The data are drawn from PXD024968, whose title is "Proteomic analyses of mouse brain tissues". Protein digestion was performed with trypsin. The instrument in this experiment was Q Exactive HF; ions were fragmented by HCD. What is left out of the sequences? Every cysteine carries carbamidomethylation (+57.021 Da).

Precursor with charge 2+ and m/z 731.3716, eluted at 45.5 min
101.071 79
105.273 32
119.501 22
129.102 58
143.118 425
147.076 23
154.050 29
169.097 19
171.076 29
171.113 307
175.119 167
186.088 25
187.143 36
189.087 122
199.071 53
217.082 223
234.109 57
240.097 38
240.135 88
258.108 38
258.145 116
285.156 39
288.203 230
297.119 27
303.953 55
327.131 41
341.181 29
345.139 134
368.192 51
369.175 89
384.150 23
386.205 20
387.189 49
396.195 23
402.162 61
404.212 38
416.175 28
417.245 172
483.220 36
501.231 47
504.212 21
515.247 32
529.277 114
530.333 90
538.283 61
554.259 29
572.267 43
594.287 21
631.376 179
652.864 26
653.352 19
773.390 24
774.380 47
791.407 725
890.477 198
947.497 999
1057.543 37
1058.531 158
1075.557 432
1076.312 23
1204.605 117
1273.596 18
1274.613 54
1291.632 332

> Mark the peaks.
947.497  y8
791.407  y6
1075.557  y9
143.118  a2
1291.632  y11
171.113  b2
288.203  y2
217.082  int(SE)
890.477  y7
631.376  y5
417.245  y3
175.119  y1
1058.531  y9-NH3
345.139  int(SEQ)
189.087  int(SE-CO)
1204.605  y10
258.145  b3
529.277  y9-H2O^2+
530.333  y4
369.175  b4-H2O
240.135  b3-H2O
101.071  imm Q
402.162  int(SEQG)
538.283  y9^2+
1274.613  y11-NH3
199.071  int(SE-H2O)
387.189  b4
774.380  y6-NH3
572.267  b6
327.131  int(SEQ-H2O)
285.156  int(QGV)
258.108  int(EQ)
240.097  int(EQ-H2O)
1057.543  y9-H2O
515.247  b5
554.259  b6-H2O
186.088  int(QG)
773.390  y6-H2O
504.212  int(CTLE)
594.287  y10-NH3^2+

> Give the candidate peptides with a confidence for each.
AVSEQGVCTLEIR
Chance of being right: 0.99